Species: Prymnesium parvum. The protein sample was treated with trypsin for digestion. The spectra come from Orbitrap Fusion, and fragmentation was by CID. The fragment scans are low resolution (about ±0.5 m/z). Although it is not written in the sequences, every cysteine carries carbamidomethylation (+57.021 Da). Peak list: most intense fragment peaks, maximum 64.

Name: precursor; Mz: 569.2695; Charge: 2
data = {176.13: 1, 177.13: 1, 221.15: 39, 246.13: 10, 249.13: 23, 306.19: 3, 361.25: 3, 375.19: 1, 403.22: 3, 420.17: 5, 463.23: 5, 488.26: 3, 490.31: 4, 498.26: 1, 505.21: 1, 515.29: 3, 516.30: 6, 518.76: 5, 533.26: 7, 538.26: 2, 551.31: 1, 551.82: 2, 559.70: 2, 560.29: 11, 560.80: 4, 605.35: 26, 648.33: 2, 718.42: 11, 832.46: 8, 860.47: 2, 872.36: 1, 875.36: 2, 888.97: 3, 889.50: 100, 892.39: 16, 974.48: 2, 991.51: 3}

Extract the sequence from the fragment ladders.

Given a precursor m/z of 569.2695 and a charge of 2+, the neutral mass equals 1136.524 Da.

The y-ion series, read from the C-terminus, with a start of 19.018 (water plus a proton):
y2 246.13: +227.11 = a gap (could be A + R, or K/Q + V, or L/I + N, in either order)
y3 361.25: +115.12 = D
y4 490.31: +129.06 = E
y5 605.35: +115.04 = D
y6 718.42: +113.07 = L/I
y7 832.46: +114.04 = N
y8 889.50: +57.04 = G
From the end of the y ladder to the whole peptide (MH+): 248.03 = a gap (could be F + T, or M(+15.99) + T, in either order)

b series (read from the N-terminus; start 1.007, a proton):
b2 249.13: +248.12 = a gap (could be F + T, or M(+15.99) + T, in either order)
b3 306.19: +57.06 = G
b4 420.17: +113.98 = N
b5 533.26: +113.09 = L/I
b6 648.33: +115.07 = D
b8 892.39: +244.06 = a gap (could be D + E, or F + P, or L/I + M, or M(+15.99) + P, in either order)
b9 991.51: +99.12 = V
Taking water and the last b ion from MH+ leaves 128.01 = K/Q

Combined: (248.12 Da)GNLDEDV(K/Q). These steps give only the mass of each gap. L = Leu or Ile.

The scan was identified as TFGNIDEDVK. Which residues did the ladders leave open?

Gap 248.12 -> TF (248.116)
Total: 1136.535 Da calculated, 1136.524 Da from the precursor.

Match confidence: 99%
Annotation:
246.13	y2
361.25	y3
490.31	y4
605.35	y5
718.42	y6
832.46	y7
889.50	y8
518.76	y9++
249.13	b2
306.19	b3
420.17	b4
533.26	b5
648.33	b6
892.39	b8
991.51	b9
403.22	b4-NH3
515.29	b5-H2O
516.30	b5-NH3
875.36	b8-NH3
974.48	b9-NH3
221.15	a2
560.29	precursor-H2O++